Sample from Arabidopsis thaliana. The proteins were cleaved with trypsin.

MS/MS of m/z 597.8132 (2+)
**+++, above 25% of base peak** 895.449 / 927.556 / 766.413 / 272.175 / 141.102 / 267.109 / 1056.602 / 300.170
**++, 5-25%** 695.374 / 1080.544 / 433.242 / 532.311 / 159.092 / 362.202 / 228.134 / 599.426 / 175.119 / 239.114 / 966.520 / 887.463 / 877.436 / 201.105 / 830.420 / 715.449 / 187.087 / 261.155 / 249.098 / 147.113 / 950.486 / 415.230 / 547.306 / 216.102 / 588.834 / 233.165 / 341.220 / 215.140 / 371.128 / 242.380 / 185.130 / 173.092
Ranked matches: {"LWEAYVATNK": 0.99}
Elemental formula: C56H83N13O16
Bond coverage: 8 of 9
Protein: Probable alpha,alpha-trehalose-phosphate synthase [UDP-forming] 7 (TPS7, Q9LMI0)
Protein's organism: Arabidopsis thaliana
Neutral mass: 1193.612 Da
Cleavage: one end was not made by the enzyme
Identified fragments: {"147.113": "y1", "159.092": "imm(W)", "173.092": "int(AT)", "261.155": "y2", "272.175": "a2", "300.170": "b2", "362.202": "y3", "415.230": "y4-H2O", "433.242": "y4", "532.311": "y5", "695.374": "y6", "766.413": "y7", "877.436": "y8-H2O", "895.449": "y8"}